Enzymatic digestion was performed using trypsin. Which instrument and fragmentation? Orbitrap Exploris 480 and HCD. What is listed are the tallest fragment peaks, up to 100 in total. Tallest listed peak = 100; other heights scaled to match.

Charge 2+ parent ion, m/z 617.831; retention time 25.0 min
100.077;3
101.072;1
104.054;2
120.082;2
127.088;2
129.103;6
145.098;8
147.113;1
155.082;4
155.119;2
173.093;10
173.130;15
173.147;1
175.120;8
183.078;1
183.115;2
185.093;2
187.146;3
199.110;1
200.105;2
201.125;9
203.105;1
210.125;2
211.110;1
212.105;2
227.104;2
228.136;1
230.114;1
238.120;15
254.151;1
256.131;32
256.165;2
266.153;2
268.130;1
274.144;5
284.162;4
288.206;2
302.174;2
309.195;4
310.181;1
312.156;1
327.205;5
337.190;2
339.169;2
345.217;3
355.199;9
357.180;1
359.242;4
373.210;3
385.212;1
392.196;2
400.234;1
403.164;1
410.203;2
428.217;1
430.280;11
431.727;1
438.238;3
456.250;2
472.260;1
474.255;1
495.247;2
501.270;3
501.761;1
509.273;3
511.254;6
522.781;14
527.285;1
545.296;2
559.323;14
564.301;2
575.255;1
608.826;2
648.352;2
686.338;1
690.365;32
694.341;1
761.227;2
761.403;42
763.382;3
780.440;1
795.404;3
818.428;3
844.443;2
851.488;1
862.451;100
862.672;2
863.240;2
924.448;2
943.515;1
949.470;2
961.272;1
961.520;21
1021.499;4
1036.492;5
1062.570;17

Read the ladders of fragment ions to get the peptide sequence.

Precursor (2+) at m/z 617.831: neutral mass 1233.647 Da.

The y series goes from the C-terminus, and its starting value is water plus a proton (19.018):
y1 175.120: +156.102 = R
y2 288.206: +113.086 = L/I
y3 359.242: +71.036 = A
y4 430.280: +71.038 = A
y5 559.323: +129.043 = E
y6 690.365: +131.042 = M
y7 761.403: +71.038 = A
y8 862.451: +101.048 = T
y9 961.520: +99.069 = V
y10 1062.570: +101.050 = T
From the final y ion to the full peptide (MH+): 172.08 = a gap, perhaps A + T

b series, read from the N-terminus, starting from a proton (1.007):
b2 173.093: +172.086 = a gap, perhaps A + T
b3 274.144: +101.051 = T
b4 373.210: +99.066 = V
b5 474.255: +101.045 = T
b6 545.296: +71.041 = A

What the steps support is [172.086 Da]TVTAMEAALR; they leave the rest open. Any L could be I.

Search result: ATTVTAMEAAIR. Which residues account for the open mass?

172.086: AT, 172.085 by calculation
Whole peptide: calculated 1233.639 Da, measured 1233.647.

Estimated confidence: 99%
Peaks accounted for: 862.451 = y8, 761.403 = y7, 690.365 = y6, 256.131 = b3-H2O, 961.520 = y9, 1062.570 = y10, 173.130 = int(TV-CO), 522.781 = y10-H2O^2, 559.323 = y5, 430.280 = y4, 173.093 = b2, 355.199 = b4-H2O, 201.125 = int(TV), 175.120 = y1, 145.098 = a2, 274.144 = b3, 359.242 = y3, 155.082 = b2-H2O, 284.162 = int(TTV-H2O), 373.210 = b4, 345.217 = a4, 183.115 = int(TV-H2O), 302.174 = int(TTV), 456.250 = b5-H2O, 844.443 = y8-H2O, 288.206 = y2, 608.826 = precursor-H2O^2, 256.165 = int(AAI), 185.093 = int(TT-H2O), 104.054 = Imm-M, 545.296 = b6, 527.285 = b6-H2O, 943.515 = y9-H2O, 472.260 = y9-H2O^2, 385.212 = int(EAAI), 431.727 = y8^2, 474.255 = b5, 203.105 = int(TT), 403.164 = int(AMEA)